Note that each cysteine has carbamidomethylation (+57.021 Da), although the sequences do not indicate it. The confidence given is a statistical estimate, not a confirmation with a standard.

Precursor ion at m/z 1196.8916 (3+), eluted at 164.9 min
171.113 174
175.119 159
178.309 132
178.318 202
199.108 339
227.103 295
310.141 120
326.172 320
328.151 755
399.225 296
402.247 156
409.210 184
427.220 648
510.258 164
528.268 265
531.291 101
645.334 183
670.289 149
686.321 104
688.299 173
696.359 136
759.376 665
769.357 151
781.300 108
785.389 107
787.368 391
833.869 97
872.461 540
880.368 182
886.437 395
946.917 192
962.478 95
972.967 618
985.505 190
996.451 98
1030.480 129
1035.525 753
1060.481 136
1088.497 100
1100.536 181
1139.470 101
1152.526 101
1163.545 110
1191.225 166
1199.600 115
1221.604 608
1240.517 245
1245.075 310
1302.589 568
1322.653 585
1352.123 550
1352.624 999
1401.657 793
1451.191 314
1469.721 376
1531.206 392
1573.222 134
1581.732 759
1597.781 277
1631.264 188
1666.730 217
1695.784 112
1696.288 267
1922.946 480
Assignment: TPEVTCVVVDVSQDDPEVQFTWYINNEQVR plus a sodium ion in place of a proton (+21.982 Da), site not determined
Certainty: 0.90
Runners-up: none
Measured neutral mass: 3587.653 Da
Annotated peaks:
175.119 → y1
402.247 → y3
531.291 → y4
645.334 → y5
759.376 → y6
872.461 → y7
1035.525 → y8
1221.604 → y9
1322.653 → y10
1469.721 → y11
1597.781 → y12
1922.946 → y15
1030.480 → y16(2+)
1245.075 → y20(2+)
1302.589 → y21(2+)
1352.123 → y22(2+)
1401.657 → y23(2+)
1451.191 → y24(2+)
1531.206 → y25(2+)
1581.732 → y26(2+)
1631.264 → y27(2+)
1695.784 → y28(2+)
199.108 → b2
328.151 → b3
427.220 → b4
528.268 → b5
688.299 → b6
787.368 → b7
886.437 → b8
985.505 → b9
1100.536 → b10
1199.600 → b11
1666.730 → b15
1573.222 → y26-NH3(2+)
310.141 → b3-H2O
409.210 → b4-H2O
510.258 → b5-H2O
670.289 → b6-H2O
769.357 → b7-H2O
171.113 → a2
399.225 → a4
1191.225 → p-NH3(3+)
227.103 → int. PE
326.172 → int. PEV
686.321 → int. PEVTCV
1352.624 → y22(2+)+i
1696.288 → y28(2+)+i

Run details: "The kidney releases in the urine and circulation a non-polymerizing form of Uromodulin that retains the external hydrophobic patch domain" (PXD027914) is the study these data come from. This one is from Homo sapiens. The sample: method: Orbitrap Fusion Lumos, trypsin digest, EThcD. Enzyme: trypsin. MS2 fragmentation method: HCD.